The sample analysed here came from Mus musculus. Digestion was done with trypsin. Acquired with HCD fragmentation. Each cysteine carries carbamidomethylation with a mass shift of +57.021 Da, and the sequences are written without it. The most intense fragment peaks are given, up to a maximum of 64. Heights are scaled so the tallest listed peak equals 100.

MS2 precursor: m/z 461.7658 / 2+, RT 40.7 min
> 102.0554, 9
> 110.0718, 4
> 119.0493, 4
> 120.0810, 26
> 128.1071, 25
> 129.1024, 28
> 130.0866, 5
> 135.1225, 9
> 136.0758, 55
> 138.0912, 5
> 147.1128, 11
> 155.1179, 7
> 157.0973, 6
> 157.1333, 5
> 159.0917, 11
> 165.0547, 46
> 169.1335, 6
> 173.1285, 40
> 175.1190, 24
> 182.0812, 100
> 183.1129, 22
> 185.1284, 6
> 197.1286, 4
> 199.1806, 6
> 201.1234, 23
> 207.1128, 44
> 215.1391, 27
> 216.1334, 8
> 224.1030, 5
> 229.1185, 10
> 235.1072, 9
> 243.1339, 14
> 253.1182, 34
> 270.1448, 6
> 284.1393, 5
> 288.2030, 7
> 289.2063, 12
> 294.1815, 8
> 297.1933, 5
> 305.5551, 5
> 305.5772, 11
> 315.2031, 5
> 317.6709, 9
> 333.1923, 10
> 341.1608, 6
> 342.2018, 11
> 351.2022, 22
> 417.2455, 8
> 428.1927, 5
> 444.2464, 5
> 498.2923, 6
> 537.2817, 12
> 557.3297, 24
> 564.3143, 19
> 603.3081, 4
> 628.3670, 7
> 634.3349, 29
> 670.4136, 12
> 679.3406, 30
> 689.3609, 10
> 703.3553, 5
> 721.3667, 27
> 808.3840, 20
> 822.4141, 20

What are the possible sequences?
* SKVELIAY: almost certain

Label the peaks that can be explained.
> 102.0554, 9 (imm(E))
> 110.0718, 4 (?)
> 119.0493, 4 (?)
> 120.0810, 26 (?)
> 128.1071, 25 (?)
> 129.1024, 28 (?)
> 130.0866, 5 (?)
> 135.1225, 9 (?)
> 136.0758, 55 (imm(Y))
> 138.0912, 5 (?)
> 147.1128, 11 (?)
> 155.1179, 7 (?)
> 157.0973, 6 (?)
> 157.1333, 5 (?)
> 159.0917, 11 (?)
> 165.0547, 46 (?)
> 169.1335, 6 (?)
> 173.1285, 40 (?)
> 175.1190, 24 (?)
> 182.0812, 100 (y1)
> 183.1129, 22 (?)
> 185.1284, 6 (?)
> 197.1286, 4 (?)
> 199.1806, 6 (?)
> 201.1234, 23 (?)
> 207.1128, 44 (?)
> 215.1391, 27 (?)
> 216.1334, 8 (b2)
> 224.1030, 5 (?)
> 229.1185, 10 (?)
> 235.1072, 9 (y2-H2O)
> 243.1339, 14 (?)
> 253.1182, 34 (y2)
> 270.1448, 6 (?)
> 284.1393, 5 (?)
> 288.2030, 7 (?)
> 289.2063, 12 (?)
> 294.1815, 8 (?)
> 297.1933, 5 (b3-H2O)
> 305.5551, 5 (?)
> 305.5772, 11 (?)
> 315.2031, 5 (b3)
> 317.6709, 9 (?)
> 333.1923, 10 (?)
> 341.1608, 6 (?)
> 342.2018, 11 (int(VEL))
> 351.2022, 22 (?)
> 417.2455, 8 (?)
> 428.1927, 5 (?)
> 444.2464, 5 (b4)
> 498.2923, 6 (?)
> 537.2817, 12 (?)
> 557.3297, 24 (b5)
> 564.3143, 19 (?)
> 603.3081, 4 (?)
> 628.3670, 7 (?)
> 634.3349, 29 (?)
> 670.4136, 12 (b6)
> 679.3406, 30 (?)
> 689.3609, 10 (?)
> 703.3553, 5 (?)
> 721.3667, 27 (?)
> 808.3840, 20 (?)
> 822.4141, 20 (?)

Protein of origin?
Methyl-CpG-binding protein 2 (Mecp2, Q9Z2D6), residues 134 to 141.